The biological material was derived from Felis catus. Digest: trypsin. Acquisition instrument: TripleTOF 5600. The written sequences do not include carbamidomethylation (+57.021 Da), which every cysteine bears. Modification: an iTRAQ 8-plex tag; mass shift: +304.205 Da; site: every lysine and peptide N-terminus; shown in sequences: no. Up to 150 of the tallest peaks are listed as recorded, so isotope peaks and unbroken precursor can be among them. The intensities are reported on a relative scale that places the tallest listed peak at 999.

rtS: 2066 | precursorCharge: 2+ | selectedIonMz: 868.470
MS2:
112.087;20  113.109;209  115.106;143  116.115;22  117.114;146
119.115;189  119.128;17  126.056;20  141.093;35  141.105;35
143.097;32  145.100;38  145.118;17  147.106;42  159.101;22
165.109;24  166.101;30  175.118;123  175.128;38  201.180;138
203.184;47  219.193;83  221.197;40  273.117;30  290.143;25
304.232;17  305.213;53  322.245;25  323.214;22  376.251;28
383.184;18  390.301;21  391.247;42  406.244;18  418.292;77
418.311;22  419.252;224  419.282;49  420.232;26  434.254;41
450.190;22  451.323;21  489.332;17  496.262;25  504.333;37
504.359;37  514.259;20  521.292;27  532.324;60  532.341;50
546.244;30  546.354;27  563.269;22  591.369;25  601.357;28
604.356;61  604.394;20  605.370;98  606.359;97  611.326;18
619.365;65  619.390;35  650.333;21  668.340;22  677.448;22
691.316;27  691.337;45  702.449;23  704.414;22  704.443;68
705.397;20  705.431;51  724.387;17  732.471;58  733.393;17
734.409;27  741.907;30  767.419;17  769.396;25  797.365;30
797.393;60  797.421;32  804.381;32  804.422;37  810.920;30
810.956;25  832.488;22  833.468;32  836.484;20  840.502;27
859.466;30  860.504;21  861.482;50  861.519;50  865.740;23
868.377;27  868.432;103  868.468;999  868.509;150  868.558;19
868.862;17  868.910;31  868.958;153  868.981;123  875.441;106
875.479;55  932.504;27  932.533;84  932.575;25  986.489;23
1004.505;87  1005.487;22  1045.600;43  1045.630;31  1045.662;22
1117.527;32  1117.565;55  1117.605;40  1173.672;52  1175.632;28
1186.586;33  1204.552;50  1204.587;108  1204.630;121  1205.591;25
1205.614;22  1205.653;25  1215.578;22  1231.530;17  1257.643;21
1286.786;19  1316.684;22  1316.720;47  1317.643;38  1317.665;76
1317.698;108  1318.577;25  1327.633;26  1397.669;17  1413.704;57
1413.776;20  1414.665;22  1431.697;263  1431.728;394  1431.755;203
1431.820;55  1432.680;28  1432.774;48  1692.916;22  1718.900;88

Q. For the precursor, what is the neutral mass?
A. In daltons, 1734.925, from (m/z − 1.00728) × 2.

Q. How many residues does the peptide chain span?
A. It contains 12 residues.

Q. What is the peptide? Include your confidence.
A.
* NLSLEAIQLCDR, 0.99

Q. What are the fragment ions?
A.
R-NH3 immonium: 112.087
tag reporter: 113.109
tag reporter: 115.106
tag reporter: 116.115
tag reporter: 117.114
tag reporter: 119.115
y1+: 175.118
y2-NH3+: 273.117
y2+: 290.143
tag ion: 305.213
b1+: 419.252
a2+: 504.333
b2+: 532.341
y4-NH3+: 546.244
y4+: 563.269
a3+: 591.369
b3-H2O+: 601.357
b3+: 619.365
y11-H2O++: 650.333
y5+: 691.316
precursor-H2O++: 859.466
b5+: 861.482
precursor++: 868.468
y7+: 875.441
b6+: 932.533
y8-H2O+: 986.489
b7+: 1045.630
y9+: 1117.565
b8+: 1173.672
y10-H2O+: 1186.586
y10+: 1204.587
y10+ 13C: 1205.591
y11+: 1317.698

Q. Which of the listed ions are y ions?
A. y1, y2, y4, y5, y7, y9, y10 and y11.

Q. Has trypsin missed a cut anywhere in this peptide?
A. There are none.

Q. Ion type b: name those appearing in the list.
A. b1, b2, b3, b5, b6, b7 and b8.

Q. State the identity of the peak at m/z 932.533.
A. The annotation at m/z 932.533 is b6+, which stands for the first 6 residues (NLSLEA), charge 1+.